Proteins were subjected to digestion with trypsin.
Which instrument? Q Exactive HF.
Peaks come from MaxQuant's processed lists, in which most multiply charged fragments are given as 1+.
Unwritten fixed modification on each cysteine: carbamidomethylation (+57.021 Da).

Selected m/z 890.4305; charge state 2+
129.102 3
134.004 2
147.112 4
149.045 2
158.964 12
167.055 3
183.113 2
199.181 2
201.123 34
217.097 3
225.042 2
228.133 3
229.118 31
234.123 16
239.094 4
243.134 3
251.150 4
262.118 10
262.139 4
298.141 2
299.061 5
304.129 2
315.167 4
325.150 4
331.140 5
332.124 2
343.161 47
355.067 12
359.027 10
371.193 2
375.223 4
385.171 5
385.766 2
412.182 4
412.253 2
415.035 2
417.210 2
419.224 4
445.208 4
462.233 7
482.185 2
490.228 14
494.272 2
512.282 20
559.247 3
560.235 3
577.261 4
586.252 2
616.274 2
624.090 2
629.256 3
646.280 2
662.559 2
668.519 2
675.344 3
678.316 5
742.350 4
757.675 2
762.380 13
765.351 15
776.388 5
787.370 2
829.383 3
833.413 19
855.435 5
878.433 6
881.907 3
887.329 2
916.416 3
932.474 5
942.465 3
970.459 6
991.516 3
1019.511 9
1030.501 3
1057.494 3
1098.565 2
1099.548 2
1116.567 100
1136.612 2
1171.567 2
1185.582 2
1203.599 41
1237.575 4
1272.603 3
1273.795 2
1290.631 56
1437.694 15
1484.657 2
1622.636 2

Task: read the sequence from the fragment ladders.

In neutral form, the 2+ precursor at m/z 890.4305 has a mass of 1778.846 Da.

Starting from water plus a proton (19.018), the y series reads from the C-terminus:
y1 147.112: +128.094 = K
y2 262.139: +115.027 = D
y3 375.223: +113.084 = L/I
y4 512.282: +137.059 = H
y5 675.344: +163.062 = Y
y6 762.380: +87.036 = S
y7 833.413: +71.033 = A
y8 932.474: +99.061 = V
y9 1019.511: +87.037 = S
y10 1116.567: +97.056 = P
y11 1203.599: +87.032 = S
y12 1290.631: +87.032 = S
y13 1437.694: +147.063 = F
MH+ - last y ion: 342.16 = an unresolved gap

b series, N-terminal end first, starting from the mass of a proton (1.007):
b2 229.118: +228.111 = a gap that may be D + L/I, or E + V, or M + P (this step gives no order)
b3 343.161: +114.043 = N
b4 490.228: +147.067 = F
b5 577.261: +87.033 = S

From these steps alone: (228.111 Da)NFSSPSVASYHLDK. L is written for L/I.

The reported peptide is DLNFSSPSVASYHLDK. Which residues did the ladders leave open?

DL weighs 228.111, for the gap of 228.111.
Total: 1778.848 Da calculated, 1778.846 Da from the precursor.

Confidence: 99%
Peak assignments:
129.102 y1-18
147.112 y1
201.123 a2
228.133 LN internal
229.118 b2
234.123 NF-28 internal
251.150 HL internal
262.118 NF internal
262.139 y2
315.167 a3
325.150 b3-18
343.161 b3
371.193 SPSV internal
375.223 y3
462.233 a4
490.228 b4
494.272 y4-18
512.282 y4
559.247 b5-18
560.235 b5-17
577.261 b5
646.280 b6-18
675.344 y5
762.380 y6
833.413 y7
881.907 p-17(2+)
932.474 y8
1019.511 y9
1098.565 y10-18
1099.548 y10-17
1116.567 y10
1185.582 y11-18
1203.599 y11
1290.631 y12
1437.694 y13